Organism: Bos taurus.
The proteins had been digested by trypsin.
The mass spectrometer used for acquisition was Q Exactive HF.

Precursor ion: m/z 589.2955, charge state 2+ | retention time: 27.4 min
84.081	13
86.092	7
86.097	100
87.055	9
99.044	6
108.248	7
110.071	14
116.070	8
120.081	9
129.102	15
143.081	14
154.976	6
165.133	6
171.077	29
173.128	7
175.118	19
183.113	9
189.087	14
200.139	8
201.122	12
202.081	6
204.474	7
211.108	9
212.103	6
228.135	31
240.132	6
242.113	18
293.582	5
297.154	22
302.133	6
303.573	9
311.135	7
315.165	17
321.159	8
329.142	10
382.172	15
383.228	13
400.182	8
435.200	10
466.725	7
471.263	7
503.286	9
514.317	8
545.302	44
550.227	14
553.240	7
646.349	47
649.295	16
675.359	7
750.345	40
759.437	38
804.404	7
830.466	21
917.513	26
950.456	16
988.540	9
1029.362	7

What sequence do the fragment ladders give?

From precursor m/z 589.2955 and charge 2+, the neutral mass comes to 1176.576 Da.

y series, C-terminal end first, starting from the mass of water plus a proton (19.018):
y2 321.159: +302.141 = a mass that would fit C(+71.04) + K
y3 435.200: +114.041 = N
y4 550.227: +115.027 = D
y5 649.295: +99.068 = V
y6 750.345: +101.050 = T
y8 950.456: +200.111 = a mass that would fit L/I + S, or T + V
From the last y ion to the intact peptide (MH+): 227.13 = a mass that would fit A + R, or L/I + N, or Q + V

Stepping through the b ions from the N-terminus, beginning from a proton (1.007):
b2 228.135: +227.128 = a mass that would fit A + R, or L/I + N, or Q + V
b3 315.165: +87.030 = S

From b 315.165, y 750.345 and the neutral mass: 113.08 = L/I

So far the sequence reads {227.128}SLTVDN{302.141}, with masses in place of the unread parts. Any L could be I.

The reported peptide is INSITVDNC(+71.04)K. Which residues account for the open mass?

IN accounts for the 227.128 gap (calc. 227.127).
C(+71.04)K accounts for the 302.141 gap (calc. 302.141).
Total: 1176.581 Da calculated, 1176.576 Da from the precursor.

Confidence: high, 99%
Annotated peaks: 84.08 immonium K-NH3; 86.10 immonium L/I; 87.06 immonium N; 129.10 y(1)-H2O+; 200.14 a(2)+; 211.11 b(2)-NH3+; 228.14 b(2)+; 297.15 b(3)-H2O+; 315.17 b(3)+; 321.16 y(2)+; 329.14 VDN internal; 435.20 y(3)+; 466.73 y(8)-H2O++; 550.23 y(4)+; 649.30 y(5)+; 750.35 y(6)+; 950.46 y(8)+